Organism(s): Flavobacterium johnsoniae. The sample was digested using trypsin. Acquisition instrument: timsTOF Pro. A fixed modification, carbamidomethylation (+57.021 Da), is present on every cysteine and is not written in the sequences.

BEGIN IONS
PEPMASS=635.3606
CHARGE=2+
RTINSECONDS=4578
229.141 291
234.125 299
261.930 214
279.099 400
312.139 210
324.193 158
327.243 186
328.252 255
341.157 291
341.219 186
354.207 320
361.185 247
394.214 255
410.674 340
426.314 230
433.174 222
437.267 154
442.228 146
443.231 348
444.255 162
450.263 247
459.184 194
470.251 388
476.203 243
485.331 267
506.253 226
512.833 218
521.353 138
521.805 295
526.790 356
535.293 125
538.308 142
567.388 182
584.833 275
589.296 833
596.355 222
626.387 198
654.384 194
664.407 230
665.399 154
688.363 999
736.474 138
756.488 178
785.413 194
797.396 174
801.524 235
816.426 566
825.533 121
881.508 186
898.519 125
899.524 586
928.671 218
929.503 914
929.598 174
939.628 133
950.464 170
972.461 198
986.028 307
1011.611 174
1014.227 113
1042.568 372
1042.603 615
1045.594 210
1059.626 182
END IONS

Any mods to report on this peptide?
Modifications to report: none.

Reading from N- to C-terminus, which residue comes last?
The residue is arginine (R).

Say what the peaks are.
ion	m/z
y3 +EGR	361.185
y4 +D	476.203
y5 +L	589.296
y6 +V	688.363
y7 +Q	816.426
y8 +L	929.503
y9 +L	1042.603
y9++	521.805
b3 +NIL	341.219
y4-NH3	459.184
b3-NH3	324.193
b4-NH3	437.267
b6-NH3	664.407

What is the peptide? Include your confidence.
1. NILLQVLDEGR 0.99

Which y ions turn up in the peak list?
y3, y4, y5, y6, y7, y8 and y9.

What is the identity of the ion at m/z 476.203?
You are looking at y4 at m/z 476.203, which corresponds to the last 4 residues (DEGR), charge 1+.

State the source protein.
Chaperone protein ClpB (clpB, A0A1J7CHJ3), residues 686 to 696.

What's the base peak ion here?
Peak at m/z 688.363, assigned y6: the last 6 residues (VLDEGR), charge 1+.